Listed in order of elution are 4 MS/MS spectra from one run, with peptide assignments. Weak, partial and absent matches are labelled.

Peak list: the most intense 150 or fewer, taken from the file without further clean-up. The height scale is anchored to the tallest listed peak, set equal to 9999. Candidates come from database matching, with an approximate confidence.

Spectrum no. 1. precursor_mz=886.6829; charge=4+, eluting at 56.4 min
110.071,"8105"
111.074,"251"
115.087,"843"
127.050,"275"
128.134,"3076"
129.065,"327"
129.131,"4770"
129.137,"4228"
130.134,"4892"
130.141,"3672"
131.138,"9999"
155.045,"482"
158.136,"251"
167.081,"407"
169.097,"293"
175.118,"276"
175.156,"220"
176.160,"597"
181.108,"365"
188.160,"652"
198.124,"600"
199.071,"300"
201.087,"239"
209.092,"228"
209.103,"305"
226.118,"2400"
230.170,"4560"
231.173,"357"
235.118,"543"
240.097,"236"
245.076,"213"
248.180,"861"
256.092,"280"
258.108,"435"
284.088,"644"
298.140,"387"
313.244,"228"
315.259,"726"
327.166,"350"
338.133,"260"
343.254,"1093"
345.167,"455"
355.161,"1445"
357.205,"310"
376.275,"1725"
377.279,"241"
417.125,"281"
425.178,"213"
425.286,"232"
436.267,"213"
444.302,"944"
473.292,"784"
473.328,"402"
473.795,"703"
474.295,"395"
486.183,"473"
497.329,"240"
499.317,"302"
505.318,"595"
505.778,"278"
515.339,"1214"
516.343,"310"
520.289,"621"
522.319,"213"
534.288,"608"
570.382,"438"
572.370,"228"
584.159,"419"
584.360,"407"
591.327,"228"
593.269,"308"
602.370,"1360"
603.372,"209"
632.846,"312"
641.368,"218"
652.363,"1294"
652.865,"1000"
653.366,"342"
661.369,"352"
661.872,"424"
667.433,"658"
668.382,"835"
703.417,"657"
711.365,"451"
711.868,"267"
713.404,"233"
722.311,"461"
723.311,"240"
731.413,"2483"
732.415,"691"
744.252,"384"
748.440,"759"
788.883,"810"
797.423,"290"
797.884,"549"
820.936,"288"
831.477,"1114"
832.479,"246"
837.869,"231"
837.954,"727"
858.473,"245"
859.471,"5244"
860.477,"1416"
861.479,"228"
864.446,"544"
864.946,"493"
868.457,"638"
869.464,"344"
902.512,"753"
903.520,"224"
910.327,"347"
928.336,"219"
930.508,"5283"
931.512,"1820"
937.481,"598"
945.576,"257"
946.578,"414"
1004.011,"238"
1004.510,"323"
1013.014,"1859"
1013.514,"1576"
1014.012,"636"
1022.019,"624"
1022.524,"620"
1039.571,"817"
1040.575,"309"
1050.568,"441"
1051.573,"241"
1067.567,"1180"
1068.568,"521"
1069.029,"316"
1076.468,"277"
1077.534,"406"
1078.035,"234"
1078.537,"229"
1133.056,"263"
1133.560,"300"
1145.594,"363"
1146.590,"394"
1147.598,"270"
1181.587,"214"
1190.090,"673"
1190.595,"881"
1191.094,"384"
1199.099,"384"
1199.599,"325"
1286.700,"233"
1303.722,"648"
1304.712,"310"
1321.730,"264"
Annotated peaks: {"131.138": "reporter", "110.071": "Imm-H", "930.508": "b7+", "859.471": "b6+", "130.134": "reporter", "129.131": "reporter", "230.170": "whole tag", "129.137": "reporter", "130.141": "reporter", "128.134": "reporter", "731.413": "b5+", "226.118": "internal-PQ", "1013.014": "y16-H3PO4++", "931.512": "b7+ iso1", "376.275": "y1+", "1013.514": "y16-H3PO4++ iso1", "355.161": "internal-PQE", "860.477": "b6+ iso1", "602.370": "b4+", "652.363": "y9-H3PO4++", "515.339": "b3+", "1067.567": "b8+", "831.477": "a6+", "343.254": "b1+", "652.865": "y9-H3PO4++ iso1", "444.302": "b2+", "668.382": "y3+", "1039.571": "a8+", "902.512": "a7+", "315.259": "a1+", "732.415": "b5+ iso1", "703.417": "a5+", "1303.722": "y9-H3PO4+", "868.457": "y5+", "1014.012": "y16-H3PO4++ iso2", "534.288": "b8++", "198.124": "internal-PQ-CO", "937.481": "y6-H3PO4+", "505.318": "y2+", "864.446": "y13-H3PO4++", "235.118": "internal-HP", "1068.568": "b8+ iso1", "864.946": "y13-H3PO4++ iso1", "711.365": "b11++", "1050.568": "y7-H3PO4+", "258.108": "internal-EQ", "584.360": "b4-H2O+", "1077.534": "y17-H3PO4++", "298.140": "internal-EPA", "181.108": "internal-AH-CO", "231.173": "whole tag iso1", "869.464": "y5+ iso1", "653.366": "y9-H3PO4++ iso2", "516.343": "b3+ iso1", "1040.575": "a8+ iso1", "593.269": "internal-PAESAH", "209.103": "internal-AH", "169.097": "internal-PA", "797.423": "y4+", "820.936": "y12-H3PO4++", "711.868": "b11++ iso1", "111.074": "Imm-H iso1", "832.479": "a6+ iso1", "377.279": "y1+ iso1", "1051.573": "y7-H3PO4+ iso1", "497.329": "b3-H2O+", "201.087": "internal-AE", "240.097": "internal-EQ-H2O", "1078.035": "y17-H3PO4++ iso1", "713.404": "b5-H2O+", "1078.537": "y17-H3PO4++ iso2", "861.479": "b6+ iso2", "903.520": "a7+ iso1", "425.178": "internal-ESAH", "603.372": "b4+ iso1"}
Assignment: [+229.1629]-LTASEQAHPQEPAESAHEPRLS[+79.9663]AEYEK[+229.1629]
Match probability: 95%

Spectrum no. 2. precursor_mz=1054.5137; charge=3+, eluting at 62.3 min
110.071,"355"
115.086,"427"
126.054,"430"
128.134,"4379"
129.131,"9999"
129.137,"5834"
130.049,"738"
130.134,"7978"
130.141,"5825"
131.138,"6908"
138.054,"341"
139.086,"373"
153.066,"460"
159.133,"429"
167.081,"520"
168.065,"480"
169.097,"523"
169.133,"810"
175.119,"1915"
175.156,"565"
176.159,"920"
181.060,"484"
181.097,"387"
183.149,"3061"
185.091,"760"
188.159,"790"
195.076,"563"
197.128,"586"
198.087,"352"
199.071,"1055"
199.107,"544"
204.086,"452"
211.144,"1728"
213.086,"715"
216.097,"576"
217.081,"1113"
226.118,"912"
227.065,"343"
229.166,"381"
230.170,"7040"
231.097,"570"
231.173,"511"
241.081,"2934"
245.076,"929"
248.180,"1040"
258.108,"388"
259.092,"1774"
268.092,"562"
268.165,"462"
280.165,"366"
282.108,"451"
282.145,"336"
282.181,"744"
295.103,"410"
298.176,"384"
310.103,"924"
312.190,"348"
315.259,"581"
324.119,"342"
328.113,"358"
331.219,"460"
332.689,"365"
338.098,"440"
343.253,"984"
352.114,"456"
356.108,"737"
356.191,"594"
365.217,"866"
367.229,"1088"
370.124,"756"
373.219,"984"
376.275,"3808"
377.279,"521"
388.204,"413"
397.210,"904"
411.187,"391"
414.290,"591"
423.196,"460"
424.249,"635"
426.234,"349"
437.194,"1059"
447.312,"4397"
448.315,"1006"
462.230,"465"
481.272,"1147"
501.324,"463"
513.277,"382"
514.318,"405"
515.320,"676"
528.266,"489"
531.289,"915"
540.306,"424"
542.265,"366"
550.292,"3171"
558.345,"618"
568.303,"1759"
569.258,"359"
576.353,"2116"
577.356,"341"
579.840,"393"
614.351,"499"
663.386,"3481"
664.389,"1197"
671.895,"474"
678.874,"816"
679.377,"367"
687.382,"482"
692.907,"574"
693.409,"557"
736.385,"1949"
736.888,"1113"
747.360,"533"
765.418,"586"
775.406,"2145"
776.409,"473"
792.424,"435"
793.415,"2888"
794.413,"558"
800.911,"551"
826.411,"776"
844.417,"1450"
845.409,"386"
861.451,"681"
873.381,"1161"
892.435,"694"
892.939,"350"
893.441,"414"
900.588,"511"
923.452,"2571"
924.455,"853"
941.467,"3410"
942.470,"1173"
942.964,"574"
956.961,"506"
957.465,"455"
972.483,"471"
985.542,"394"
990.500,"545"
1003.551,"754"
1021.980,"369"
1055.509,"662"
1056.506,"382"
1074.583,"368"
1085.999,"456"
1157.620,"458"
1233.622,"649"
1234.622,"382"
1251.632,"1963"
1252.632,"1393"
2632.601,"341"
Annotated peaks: {"129.131": "reporter", "130.134": "reporter", "230.170": "whole tag", "131.138": "reporter", "129.137": "reporter", "130.141": "reporter", "128.134": "reporter", "941.467": "y9+", "550.292": "b4-H2O+", "793.415": "b6+", "923.452": "y9-H2O+", "775.406": "b6-H2O+", "1251.632": "y12+", "175.119": "y1+", "568.303": "b4+", "844.417": "y8+", "1252.632": "y12+ iso1", "942.470": "y9+ iso1", "481.272": "b3+", "367.229": "b1+", "373.219": "y3+", "531.289": "y5+", "397.210": "b6++", "924.455": "y9-H2O+ iso1", "826.411": "y8-H2O+", "1003.551": "b8+", "282.181": "internal-PLA", "1233.622": "y12-H2O+", "424.249": "b2+", "356.191": "y3-NH3+", "765.418": "a6+", "794.413": "b6+ iso1", "747.360": "y7+", "231.173": "whole tag iso1", "776.409": "b6-H2O+ iso1", "462.230": "y9-H2O++", "1157.620": "b10-H2O+", "540.306": "a4+", "388.204": "b6-H2O++", "985.542": "b8-H2O+", "411.187": "internal-PPSE", "298.176": "internal-PLS", "513.277": "y5-H2O+", "1234.622": "y12-H2O+ iso1", "1074.583": "b9+", "280.165": "internal-PLS-H2O", "569.258": "internal-PPSEAS", "110.071": "Imm-H", "426.234": "internal-PLSQ", "282.145": "internal-PPS"}
Assignment: [+229.1629]-HGGSPQPLATT[+79.9663]PLSQEPVNPPSEASPTR
Match probability: 50%
Alternatives: [+229.1629]-HGGSPQPLATTPLS[+79.9663]QEPVNPPSEASPTR - 20%; [+229.1629]-HGGSPQPLAT[+79.9663]TPLSQEPVNPPSEASPTR - 15%
The peaks do not settle the modification site.

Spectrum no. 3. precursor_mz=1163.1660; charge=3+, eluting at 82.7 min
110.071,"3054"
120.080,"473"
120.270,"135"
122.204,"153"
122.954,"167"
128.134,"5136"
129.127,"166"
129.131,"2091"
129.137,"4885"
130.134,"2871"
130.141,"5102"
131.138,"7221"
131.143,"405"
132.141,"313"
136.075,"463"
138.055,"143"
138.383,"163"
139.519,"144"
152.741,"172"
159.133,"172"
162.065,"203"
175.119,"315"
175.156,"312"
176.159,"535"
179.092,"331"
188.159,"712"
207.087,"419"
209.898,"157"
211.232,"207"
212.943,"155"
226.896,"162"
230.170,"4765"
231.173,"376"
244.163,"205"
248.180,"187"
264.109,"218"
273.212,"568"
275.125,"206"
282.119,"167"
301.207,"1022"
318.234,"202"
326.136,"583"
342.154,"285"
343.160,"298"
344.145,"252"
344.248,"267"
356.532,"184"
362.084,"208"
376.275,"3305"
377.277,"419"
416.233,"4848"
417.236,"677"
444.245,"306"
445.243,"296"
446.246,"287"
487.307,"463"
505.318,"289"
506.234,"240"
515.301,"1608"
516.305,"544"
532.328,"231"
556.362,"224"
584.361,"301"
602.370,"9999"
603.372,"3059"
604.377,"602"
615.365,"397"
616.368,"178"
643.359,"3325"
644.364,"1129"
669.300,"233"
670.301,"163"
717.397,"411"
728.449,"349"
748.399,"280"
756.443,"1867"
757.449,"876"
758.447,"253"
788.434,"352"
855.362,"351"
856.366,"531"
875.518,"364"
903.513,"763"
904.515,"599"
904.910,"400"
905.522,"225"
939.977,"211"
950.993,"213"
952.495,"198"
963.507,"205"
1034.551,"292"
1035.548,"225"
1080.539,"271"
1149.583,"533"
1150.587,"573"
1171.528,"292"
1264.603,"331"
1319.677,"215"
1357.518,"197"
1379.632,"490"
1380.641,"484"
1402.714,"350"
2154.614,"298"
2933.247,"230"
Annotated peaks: {"602.370": "y3+", "131.138": "reporter", "128.134": "reporter", "130.141": "reporter", "129.137": "reporter", "416.233": "b2+", "230.170": "whole tag", "643.359": "b4+", "376.275": "y1+", "603.372": "y3+ iso1", "110.071": "Imm-H", "130.134": "reporter", "129.131": "reporter", "756.443": "b5+", "515.301": "b3+", "644.364": "b4+ iso1", "301.207": "b1+", "757.449": "b5+ iso1", "903.513": "b6+", "417.236": "b2+ iso1", "604.377": "y3+ iso2", "904.515": "b6+ iso1", "1150.587": "b8+ iso1", "273.212": "a1+", "516.305": "b3+ iso1", "1149.583": "b8+", "1379.632": "b10+", "1380.641": "b10+ iso1", "120.080": "Imm-F", "136.075": "Imm-Y", "487.307": "a3+", "377.277": "y1+ iso1", "717.397": "y4+", "131.143": "reporter", "615.365": "a4+", "231.173": "whole tag iso1", "875.518": "a6+", "788.434": "y5+", "728.449": "a5+", "1264.603": "b9+", "132.141": "reporter iso1", "584.361": "y3-H2O+", "343.160": "internal-DVQ", "1034.551": "b7+", "505.318": "y2+", "1080.539": "y7+", "758.447": "b5+ iso2", "905.522": "b6+ iso2", "1035.548": "b7+ iso1", "362.084": "internal-HS[+79.9663]G", "275.125": "internal-HH", "1357.518": "y20-H2O++", "616.368": "a4+ iso1", "129.127": "reporter"}
Assignment: [+229.1629]-ADVQLFMDDDSY[+79.9663]SHHS[+79.9663]GLEYADPEK[+229.1629]
Match probability: 30%
Alternatives: [+229.1629]-ADVQLFMDDDSYS[+79.9663]HHS[+79.9663]GLEYADPEK[+229.1629] - 25%; [+229.1629]-ADVQLFMDDDS[+79.9663]YSHHS[+79.9663]GLEYADPEK[+229.1629] - 25%; [+229.1629]-ADVQLFMDDDS[+79.9663]YS[+79.9663]HHSGLEYADPEK[+229.1629] - 5%
The peaks do not settle the modification site.

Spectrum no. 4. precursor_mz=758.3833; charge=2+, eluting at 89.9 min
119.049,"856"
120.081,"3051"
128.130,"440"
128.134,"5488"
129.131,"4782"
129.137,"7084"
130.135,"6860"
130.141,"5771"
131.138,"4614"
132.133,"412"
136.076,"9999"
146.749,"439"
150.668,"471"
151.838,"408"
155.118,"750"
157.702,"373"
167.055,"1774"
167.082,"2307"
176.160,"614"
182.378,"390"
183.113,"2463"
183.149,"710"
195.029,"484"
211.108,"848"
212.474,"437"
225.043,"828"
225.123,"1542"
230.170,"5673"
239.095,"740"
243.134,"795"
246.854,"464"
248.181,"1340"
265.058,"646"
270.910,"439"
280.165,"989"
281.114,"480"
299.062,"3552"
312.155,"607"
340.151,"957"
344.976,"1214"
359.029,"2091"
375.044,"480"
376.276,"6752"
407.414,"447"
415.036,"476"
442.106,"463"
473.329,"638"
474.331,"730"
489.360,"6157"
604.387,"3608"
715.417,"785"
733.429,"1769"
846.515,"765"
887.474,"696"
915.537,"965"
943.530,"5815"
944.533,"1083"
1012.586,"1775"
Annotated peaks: {"136.076": "Imm-Y", "129.137": "reporter", "130.135": "reporter", "376.276": "y1+", "489.360": "y2+", "130.141": "reporter", "230.170": "whole tag", "128.134": "reporter", "129.131": "reporter", "131.138": "reporter", "604.387": "y3+", "1012.586": "y7-H3PO4+", "733.429": "y4+", "225.123": "b2-H2O+", "915.537": "y6-H3PO4+", "243.134": "b2+", "715.417": "y4-H2O+", "846.515": "y5+", "265.058": "internal-PS[+79.9663]", "128.130": "reporter"}
Assignment: [+42.0106]-SLYPS[+79.9663]LEDLK[+229.1629]
Match probability: 98%

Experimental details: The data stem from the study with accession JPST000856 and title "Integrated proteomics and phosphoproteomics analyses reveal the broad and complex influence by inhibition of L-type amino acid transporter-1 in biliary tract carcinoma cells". Sampled organism(s): Homo sapiens. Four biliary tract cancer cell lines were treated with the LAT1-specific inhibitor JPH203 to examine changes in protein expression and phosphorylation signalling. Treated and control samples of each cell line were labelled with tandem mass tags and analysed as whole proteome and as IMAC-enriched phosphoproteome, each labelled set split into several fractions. The peptides result from digestion with trypsin. The instrument used was Q Exactive.